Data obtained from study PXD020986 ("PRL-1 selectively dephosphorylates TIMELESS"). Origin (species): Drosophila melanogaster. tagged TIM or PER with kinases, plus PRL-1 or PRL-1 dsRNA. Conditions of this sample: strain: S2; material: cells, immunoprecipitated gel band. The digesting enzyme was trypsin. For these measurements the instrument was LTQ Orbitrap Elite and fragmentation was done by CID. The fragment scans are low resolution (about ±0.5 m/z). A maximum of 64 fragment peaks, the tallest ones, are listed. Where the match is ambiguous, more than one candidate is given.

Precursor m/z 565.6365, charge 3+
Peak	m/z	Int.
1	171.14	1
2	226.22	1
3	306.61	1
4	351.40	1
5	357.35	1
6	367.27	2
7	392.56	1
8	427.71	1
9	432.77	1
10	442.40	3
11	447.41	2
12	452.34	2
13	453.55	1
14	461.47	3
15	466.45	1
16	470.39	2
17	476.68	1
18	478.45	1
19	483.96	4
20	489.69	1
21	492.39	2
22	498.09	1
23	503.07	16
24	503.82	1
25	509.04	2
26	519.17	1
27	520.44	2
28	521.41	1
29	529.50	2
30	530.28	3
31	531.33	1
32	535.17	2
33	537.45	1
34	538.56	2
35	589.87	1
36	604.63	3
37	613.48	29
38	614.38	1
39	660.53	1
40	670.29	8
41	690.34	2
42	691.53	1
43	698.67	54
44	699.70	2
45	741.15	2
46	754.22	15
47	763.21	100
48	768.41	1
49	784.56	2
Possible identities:
1. GLEGIIEEIEKEHAK | 99%
Calculated monoisotopic mass: 1693.8887 Da | Mass error: -0.6 ppm | Matched intensity: 78% | Precursor neutral mass: 1693.888 Da | Residues the ladder does not order: G1-L2, I6-E7, E8-K11, E12-K15
Fragment assignments: y4 483.96; y8²⁺ 492.39; y10²⁺ +IE 613.48; y11²⁺ +I 670.29; y12²⁺ +G 698.67; y13²⁺ +E 763.21; y13³⁺ 509.04; y13-H2O³⁺ 503.07; y13-NH3²⁺ or y13-H2O²⁺ 754.22